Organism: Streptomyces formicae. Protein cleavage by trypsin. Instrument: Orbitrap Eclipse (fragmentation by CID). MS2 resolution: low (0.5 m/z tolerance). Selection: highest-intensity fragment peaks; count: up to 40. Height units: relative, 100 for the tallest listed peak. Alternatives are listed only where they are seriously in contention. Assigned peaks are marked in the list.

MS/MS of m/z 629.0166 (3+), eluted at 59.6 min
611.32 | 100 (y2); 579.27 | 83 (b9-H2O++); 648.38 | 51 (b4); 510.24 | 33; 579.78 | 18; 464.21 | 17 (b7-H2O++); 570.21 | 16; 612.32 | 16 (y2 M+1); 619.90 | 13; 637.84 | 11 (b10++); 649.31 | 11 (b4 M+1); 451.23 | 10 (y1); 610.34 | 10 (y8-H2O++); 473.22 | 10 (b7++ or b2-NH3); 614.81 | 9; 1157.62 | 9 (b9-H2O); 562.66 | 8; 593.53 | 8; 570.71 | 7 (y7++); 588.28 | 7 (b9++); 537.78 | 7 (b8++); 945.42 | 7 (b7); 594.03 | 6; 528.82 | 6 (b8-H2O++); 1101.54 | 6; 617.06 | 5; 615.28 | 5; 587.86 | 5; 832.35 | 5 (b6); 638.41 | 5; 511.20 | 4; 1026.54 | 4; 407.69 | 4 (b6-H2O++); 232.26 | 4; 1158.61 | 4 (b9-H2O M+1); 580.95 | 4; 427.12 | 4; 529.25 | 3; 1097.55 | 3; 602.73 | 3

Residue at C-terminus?
It is lysine (K).

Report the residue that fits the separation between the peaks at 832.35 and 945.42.
The observed gap, 113.07, agrees with the residue mass of leucine or isoleucine (L/I), 113.08.

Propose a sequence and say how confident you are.
1) (tmtpro)-GQGTPSLETVC(cam)K(tmtpro) (0.99)

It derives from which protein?
Uncharacterized protein (KY5_6403c, A0A291QI82), residues 54 to 65.

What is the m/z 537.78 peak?
m/z 537.78: b8++, the first 8 residues (GQGTPSLE), charge 2+.

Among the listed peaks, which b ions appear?
b4, b6, b7, b8, b9 and b10.

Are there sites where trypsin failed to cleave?
No.